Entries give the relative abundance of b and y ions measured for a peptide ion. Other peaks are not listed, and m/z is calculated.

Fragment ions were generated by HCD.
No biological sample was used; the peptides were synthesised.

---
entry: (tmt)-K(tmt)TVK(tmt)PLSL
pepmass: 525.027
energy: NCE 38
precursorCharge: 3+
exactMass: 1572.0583
mz_values: [132.102, 219.134, 294.218, 332.218, 344.742, 394.276, 429.271, 572.905, 587.428, 621.431, 677.973, 688.476, 721.489, 786.529, 787.544, 885.597, 986.645]
intensity_values: [8, 23, 36, 6, 45, 44, 43, 100, 15, 6, 8, 8, 4, 27, 20, 6, 18]
annotation: ["y1", "y2", "b1 2+", "y3", "b2 2+", "b3 2+", "y4", "b4 2+", "b1", "b5 2+", "b6 2+", "b2", "b7 2+", "y5", "b3", "y6", "y7"]

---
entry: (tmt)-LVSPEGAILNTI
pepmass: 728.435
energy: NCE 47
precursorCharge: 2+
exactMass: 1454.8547
mz_values: [132.102, 233.150, 343.254, 442.323, 529.355, 755.450, 812.472, 883.509, 996.593]
intensity_values: [8, 11, 71, 72, 100, 22, 73, 54, 6]
annotation: ["y1", "y2", "b1", "b2", "b3", "b5", "b6", "b7", "b8"]

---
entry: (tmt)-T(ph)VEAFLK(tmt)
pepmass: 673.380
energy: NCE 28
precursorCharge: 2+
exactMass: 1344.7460
mz_values: [376.276, 411.184, 489.360, 510.253, 636.428, 639.295, 707.465, 710.332, 836.508, 857.401, 935.576, 970.485]
intensity_values: [70, 100, 42, 14, 42, 47, 56, 21, 58, 16, 90, 16]
annotation: ["y1", "b1", "y2", "b2", "y3", "b3", "y4", "b4", "y5", "b5", "y6", "b6"]

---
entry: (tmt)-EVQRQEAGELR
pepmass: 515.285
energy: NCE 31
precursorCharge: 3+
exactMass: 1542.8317
mz_values: [175.119, 288.203, 359.213, 371.724, 458.281, 474.267, 500.275, 545.304, 564.304, 586.340, 593.320, 628.825, 674.347, 685.367, 802.405]
intensity_values: [20, 47, 4, 7, 7, 8, 11, 12, 7, 7, 6, 100, 6, 16, 12]
annotation: ["y1", "y2", "b1", "b4 2+", "b2", "y4", "b6 2+", "y5", "b8 2+", "b3", "y10 2+", "b9 2+", "y6", "b10 2+", "y7"]

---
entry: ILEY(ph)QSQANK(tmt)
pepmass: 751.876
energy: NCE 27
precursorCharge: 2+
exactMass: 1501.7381
mz_values: [227.175, 356.218, 376.276, 490.319, 561.356, 599.248, 638.792, 689.414, 695.334, 727.306, 776.446, 814.338, 904.505, 942.397, 1013.434, 1147.535, 1276.577]
intensity_values: [41, 22, 64, 94, 98, 33, 26, 46, 26, 29, 100, 16, 30, 19, 18, 22, 13]
annotation: ["b2", "b3", "y1", "y2", "y3", "b4", "y8 2+", "y4", "y9 2+", "b5", "y5", "b6", "y6", "b7", "b8", "y7", "y8"]

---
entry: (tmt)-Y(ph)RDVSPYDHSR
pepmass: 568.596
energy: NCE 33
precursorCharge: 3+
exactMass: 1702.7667
mz_values: [175.119, 262.151, 372.668, 387.680, 399.210, 422.202, 431.196, 465.718, 514.237, 595.776, 653.289, 721.819, 744.328, 765.335, 774.353, 861.385, 930.428, 960.453]
intensity_values: [19, 4, 43, 11, 73, 10, 5, 16, 6, 7, 100, 7, 3, 4, 33, 6, 6, 9]
annotation: ["y1", "y2", "b3 2+", "y6 2+", "y3", "b4 2+", "y7 2+", "b5 2+", "y4", "b7 2+", "b8 2+", "b9 2+", "b3", "b10 2+", "y6", "y7", "b5", "y8"]

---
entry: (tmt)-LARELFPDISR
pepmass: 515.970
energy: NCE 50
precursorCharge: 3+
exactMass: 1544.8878
mz_values: [175.119, 262.151, 285.700, 294.161, 343.254, 350.221, 375.235, 406.763, 414.291, 480.297, 490.262, 528.824, 570.393, 586.337, 587.315, 699.435, 734.383, 812.519, 847.467, 976.510]
intensity_values: [100, 19, 26, 3, 56, 26, 84, 16, 36, 10, 22, 3, 3, 14, 34, 4, 7, 3, 6, 4]
annotation: ["y1", "y2", "b3 2+", "y5 2+", "b1", "b4 2+", "y3", "b5 2+", "b2", "b6 2+", "y4", "b7 2+", "b3", "b8 2+", "y5", "b4", "y6", "b5", "y7", "y8"]

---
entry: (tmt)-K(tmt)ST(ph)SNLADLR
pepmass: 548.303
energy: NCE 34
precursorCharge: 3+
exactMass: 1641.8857
mz_values: [175.119, 288.203, 294.218, 337.734, 428.241, 528.778, 585.320, 678.352, 788.426]
intensity_values: [8, 100, 3, 3, 3, 3, 2, 24, 3]
annotation: ["y1", "y2", "b1 2+", "b2 2+", "b3 2+", "b5 2+", "b6 2+", "b8 2+", "y7"]

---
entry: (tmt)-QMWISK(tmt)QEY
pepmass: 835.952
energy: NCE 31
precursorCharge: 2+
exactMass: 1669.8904
mz_values: [358.229, 489.269, 616.865, 675.349, 680.894, 745.416, 788.433, 796.440, 875.465, 883.472, 996.556, 1182.636, 1313.676]
intensity_values: [78, 66, 32, 69, 40, 89, 61, 28, 24, 100, 58, 64, 84]
annotation: ["b1", "b2", "b6 2+", "b3", "b7 2+", "b8 2+", "b4", "y4", "b5", "y5", "y6", "y7", "y8"]

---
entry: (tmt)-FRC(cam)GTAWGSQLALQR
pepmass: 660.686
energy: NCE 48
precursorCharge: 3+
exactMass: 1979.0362
mz_values: [175.119, 267.173, 303.178, 377.239, 416.262, 426.223, 461.742, 487.299, 533.340, 554.782, 583.292, 600.383, 626.808, 690.838, 728.441, 815.473, 851.440, 872.495, 922.477, 1058.574, 1165.577]
intensity_values: [100, 12, 14, 16, 12, 8, 11, 24, 7, 9, 26, 17, 13, 12, 7, 7, 4, 17, 8, 6, 3]
annotation: ["y1", "b2 2+", "y2", "b1", "y3", "b5 2+", "b6 2+", "y4", "b2", "b7 2+", "b8 2+", "y5", "b9 2+", "b10 2+", "y6", "y7", "b5", "y8", "b6", "y9", "b8"]

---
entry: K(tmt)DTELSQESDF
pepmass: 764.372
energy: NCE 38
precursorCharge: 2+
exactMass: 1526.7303
mz_values: [166.086, 281.113, 368.145, 408.737, 452.253, 473.292, 497.188, 574.340, 580.803, 703.382, 816.466, 903.498, 1031.557, 1160.600]
intensity_values: [22, 11, 2, 4, 4, 36, 1, 15, 3, 100, 34, 18, 9, 5]
annotation: ["y1", "y2", "y3", "b5 2+", "b6 2+", "b2", "y4", "b3", "b8 2+", "b4", "b5", "b6", "b7", "b8"]

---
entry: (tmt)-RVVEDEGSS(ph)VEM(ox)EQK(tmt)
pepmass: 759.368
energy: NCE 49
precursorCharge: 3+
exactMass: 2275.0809
mz_values: [193.639, 243.174, 292.708, 357.229, 376.276, 386.271, 414.742, 479.264, 485.340, 504.334, 507.775, 551.291, 584.408, 633.377, 713.451, 828.478, 957.520, 1014.542]
intensity_values: [15, 3, 7, 14, 92, 30, 100, 21, 6, 34, 12, 5, 7, 19, 11, 42, 7, 10]
annotation: ["b1 2+", "b2 2+", "b3 2+", "b4 2+", "y1", "b1", "b5 2+", "b6 2+", "b2", "y2", "b7 2+", "b8 2+", "b3", "y3", "b4", "b5", "b6", "b7"]

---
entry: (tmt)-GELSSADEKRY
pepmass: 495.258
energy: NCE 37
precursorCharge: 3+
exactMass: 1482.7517
mz_values: [182.081, 287.192, 338.182, 355.677, 391.196, 416.234, 466.277, 529.318, 595.320, 616.350, 703.382, 710.347, 781.384, 868.416, 889.446, 955.448]
intensity_values: [23, 7, 9, 5, 8, 100, 31, 54, 47, 37, 32, 54, 40, 31, 13, 13]
annotation: ["y1", "b1", "y2", "y5 2+", "y6 2+", "b2", "y3", "b3", "y4", "b4", "b5", "y5", "y6", "y7", "b7", "y8"]

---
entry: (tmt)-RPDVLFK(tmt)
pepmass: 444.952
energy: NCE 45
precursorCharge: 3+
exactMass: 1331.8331
mz_values: [193.639, 242.166, 299.679, 349.213, 376.276, 386.271, 405.755, 479.290, 483.324, 523.344, 598.351, 636.428, 697.419, 735.497, 810.503, 947.576]
intensity_values: [6, 2, 100, 5, 25, 6, 3, 1, 3, 27, 21, 7, 5, 3, 3, 1]
annotation: ["b1 2+", "b2 2+", "b3 2+", "b4 2+", "y1", "b1", "b5 2+", "b6 2+", "b2", "y2", "b3", "y3", "b4", "y4", "b5", "y6"]